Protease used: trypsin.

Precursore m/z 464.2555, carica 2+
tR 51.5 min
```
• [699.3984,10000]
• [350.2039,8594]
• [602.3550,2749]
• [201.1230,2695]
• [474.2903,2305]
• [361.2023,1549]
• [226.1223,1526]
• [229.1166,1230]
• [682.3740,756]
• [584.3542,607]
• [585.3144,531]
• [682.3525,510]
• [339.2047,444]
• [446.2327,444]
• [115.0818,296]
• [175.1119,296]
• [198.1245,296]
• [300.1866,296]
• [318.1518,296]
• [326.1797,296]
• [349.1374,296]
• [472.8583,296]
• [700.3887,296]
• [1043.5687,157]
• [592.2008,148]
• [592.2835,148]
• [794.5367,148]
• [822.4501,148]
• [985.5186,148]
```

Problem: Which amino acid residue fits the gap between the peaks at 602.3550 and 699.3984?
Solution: Here the gap is 97.0434, a match for proline (P) with its residue mass of 97.0528.

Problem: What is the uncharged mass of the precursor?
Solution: Result 926.496 Da; calc: (m/z − 1.00728) × 2.

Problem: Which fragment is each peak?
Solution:
* 198.12 = PQ-CO internal
* 201.12 = a2
* 226.12 = PQ internal
* 229.12 = b2
* 326.18 = b3
* 339.20 = LPQ internal
* 350.20 = y5++
* 361.20 = y2
* 474.29 = y3
* 585.31 = y4-NH3
* 602.36 = y4
* 682.37 = y5-NH3
* 699.40 = y5

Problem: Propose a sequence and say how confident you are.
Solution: DLPQLWR
Confidence: 0.99

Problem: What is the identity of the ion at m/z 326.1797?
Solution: The ion at m/z 326.1797 is b3, corresponding to the first 3 residues (DLP), charge 1+.

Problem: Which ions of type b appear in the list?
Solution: b2 and b3.